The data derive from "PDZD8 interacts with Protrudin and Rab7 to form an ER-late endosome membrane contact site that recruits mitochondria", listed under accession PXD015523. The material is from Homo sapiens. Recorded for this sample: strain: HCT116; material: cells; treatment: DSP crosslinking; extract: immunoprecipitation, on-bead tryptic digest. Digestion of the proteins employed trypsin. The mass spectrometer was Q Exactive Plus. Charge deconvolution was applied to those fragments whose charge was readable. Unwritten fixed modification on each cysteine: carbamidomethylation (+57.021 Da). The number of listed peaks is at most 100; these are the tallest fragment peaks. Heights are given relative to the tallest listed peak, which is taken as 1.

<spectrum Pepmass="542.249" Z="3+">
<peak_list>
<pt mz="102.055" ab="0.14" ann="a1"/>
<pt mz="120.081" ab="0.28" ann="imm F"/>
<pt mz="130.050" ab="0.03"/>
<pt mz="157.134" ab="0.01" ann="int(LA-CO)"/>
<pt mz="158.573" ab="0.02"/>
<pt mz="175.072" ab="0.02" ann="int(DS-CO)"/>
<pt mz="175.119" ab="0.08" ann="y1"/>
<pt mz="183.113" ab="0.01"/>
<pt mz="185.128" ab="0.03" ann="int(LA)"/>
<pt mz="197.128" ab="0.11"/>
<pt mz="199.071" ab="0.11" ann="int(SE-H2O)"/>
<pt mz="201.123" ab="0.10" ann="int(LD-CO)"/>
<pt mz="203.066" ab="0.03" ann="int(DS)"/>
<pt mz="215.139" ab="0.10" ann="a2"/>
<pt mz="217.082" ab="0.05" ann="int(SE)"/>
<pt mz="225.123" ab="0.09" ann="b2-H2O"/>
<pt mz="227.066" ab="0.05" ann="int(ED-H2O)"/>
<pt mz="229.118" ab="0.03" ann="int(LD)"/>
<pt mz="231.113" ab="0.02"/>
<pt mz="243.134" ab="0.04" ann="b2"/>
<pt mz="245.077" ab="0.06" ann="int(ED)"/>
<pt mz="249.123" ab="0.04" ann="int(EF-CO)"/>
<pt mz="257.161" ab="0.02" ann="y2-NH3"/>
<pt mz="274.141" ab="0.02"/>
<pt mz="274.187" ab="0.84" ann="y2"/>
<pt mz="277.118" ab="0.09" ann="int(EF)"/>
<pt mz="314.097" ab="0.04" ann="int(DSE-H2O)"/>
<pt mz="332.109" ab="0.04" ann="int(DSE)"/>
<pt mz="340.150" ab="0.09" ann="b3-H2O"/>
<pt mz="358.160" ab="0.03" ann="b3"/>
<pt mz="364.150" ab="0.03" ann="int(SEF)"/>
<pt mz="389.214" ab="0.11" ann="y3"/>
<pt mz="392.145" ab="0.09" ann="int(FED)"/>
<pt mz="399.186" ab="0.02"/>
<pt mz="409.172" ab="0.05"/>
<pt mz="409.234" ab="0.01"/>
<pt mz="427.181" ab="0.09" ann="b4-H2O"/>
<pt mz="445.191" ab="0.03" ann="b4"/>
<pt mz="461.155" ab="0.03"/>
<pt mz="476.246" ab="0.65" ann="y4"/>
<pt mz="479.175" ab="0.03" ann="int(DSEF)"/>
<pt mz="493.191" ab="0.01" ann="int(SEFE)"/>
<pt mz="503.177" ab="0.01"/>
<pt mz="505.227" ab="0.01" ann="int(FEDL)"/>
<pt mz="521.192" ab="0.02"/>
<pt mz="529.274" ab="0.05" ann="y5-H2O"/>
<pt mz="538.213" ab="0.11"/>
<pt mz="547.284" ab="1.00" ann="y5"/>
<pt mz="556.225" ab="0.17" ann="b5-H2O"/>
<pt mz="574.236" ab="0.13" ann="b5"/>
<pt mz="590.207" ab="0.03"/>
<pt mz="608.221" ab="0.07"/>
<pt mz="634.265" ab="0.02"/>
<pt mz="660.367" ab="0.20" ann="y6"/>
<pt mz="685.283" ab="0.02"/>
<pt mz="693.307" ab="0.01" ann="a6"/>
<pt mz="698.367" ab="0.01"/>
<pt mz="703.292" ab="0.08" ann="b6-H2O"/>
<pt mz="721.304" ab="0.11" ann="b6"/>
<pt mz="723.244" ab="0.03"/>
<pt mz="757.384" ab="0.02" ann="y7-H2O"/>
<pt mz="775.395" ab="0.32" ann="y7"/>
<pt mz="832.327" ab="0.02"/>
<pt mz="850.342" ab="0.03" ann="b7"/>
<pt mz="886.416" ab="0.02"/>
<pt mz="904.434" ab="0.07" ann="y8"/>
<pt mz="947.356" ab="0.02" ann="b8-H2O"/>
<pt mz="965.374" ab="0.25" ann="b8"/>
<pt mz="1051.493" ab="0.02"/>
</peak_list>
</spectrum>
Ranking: {"ELDSEFEDLASDVR": 0.99}
PTMs: none
Cleavages seen: 12 of 13